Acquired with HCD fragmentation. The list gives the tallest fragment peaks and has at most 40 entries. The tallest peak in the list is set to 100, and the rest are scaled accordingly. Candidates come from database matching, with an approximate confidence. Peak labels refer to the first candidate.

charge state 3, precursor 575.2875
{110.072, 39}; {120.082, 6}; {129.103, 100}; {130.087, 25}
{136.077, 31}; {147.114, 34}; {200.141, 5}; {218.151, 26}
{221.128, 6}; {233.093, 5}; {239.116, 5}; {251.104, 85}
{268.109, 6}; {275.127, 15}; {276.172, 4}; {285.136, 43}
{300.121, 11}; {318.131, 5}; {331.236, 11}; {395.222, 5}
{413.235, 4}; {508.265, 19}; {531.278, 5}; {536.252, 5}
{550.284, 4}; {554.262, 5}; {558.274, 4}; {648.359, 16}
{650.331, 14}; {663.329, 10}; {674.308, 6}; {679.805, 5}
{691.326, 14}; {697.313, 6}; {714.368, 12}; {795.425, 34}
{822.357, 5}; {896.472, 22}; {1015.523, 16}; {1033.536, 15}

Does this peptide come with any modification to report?
None.

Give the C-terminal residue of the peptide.
Lysine (K).

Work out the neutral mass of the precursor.
Neutral mass: 1722.841 Da; formula: (m/z − 1.00728) × 3.

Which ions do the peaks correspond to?
- y1-H2O, 129.103
- a2, 251.104
- internal FH, 285.136
- imm. H, 110.072
- y1, 147.114
- y7, 795.425
- imm. Y, 136.077
- y2, 218.151
- y1-NH3, 130.087
- y8, 896.472
- y9-H2O²⁺, 508.265
- y6, 648.359
- y9-H2O, 1015.523
- y9, 1033.536
- internal HH, 275.127
- y11-H2O²⁺, 650.331
- b5, 691.326
- y12-H2O²⁺, 714.368
- internal STE-H2O, 300.121
- y3, 331.236
- a5, 663.329
- imm. F, 120.082
- b11²⁺, 697.313
- y2-H2O, 200.141
- b4-H2O, 536.252
- b4, 554.262
- internal STE, 318.131
- internal HT, 239.116
- internal KF, 276.172
- internal KFH, 413.235

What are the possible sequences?
DYKFHHTFSTEIAK - 99%

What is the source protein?
Protein disulfide-isomerase A4 (PDIA4, P13667), residues 333 to 346.

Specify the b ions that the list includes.
b4, b5 and b11.

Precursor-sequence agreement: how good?
A theoretical m/z of 575.2861 puts the error at +2.4 ppm.

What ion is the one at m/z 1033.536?
Ion: y9. m/z: 1033.536. Corresponds to the last 9 residues (HTFSTEIAK), charge 1+.